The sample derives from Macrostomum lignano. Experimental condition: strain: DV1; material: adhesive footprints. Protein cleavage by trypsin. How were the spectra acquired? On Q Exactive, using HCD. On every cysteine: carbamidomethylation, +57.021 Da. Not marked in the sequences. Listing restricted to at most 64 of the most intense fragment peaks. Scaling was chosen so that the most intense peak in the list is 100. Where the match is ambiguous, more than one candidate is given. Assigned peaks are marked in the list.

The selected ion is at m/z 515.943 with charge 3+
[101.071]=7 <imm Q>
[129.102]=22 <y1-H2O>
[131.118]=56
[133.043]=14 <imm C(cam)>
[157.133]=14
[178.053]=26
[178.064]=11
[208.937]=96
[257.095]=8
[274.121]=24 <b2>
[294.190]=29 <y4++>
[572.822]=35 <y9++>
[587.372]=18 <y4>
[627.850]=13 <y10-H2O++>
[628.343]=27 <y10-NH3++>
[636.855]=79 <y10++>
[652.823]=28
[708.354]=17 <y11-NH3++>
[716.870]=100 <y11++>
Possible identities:
#1 ICQETVIDRRQK: 90%
Elemental formula: C63H112N22O21S; Share of listed intensity explained: 62%; Backbone bonds with an ion: 4 of 11; Residues whose order the peaks leave open: E4-D8, R9-K12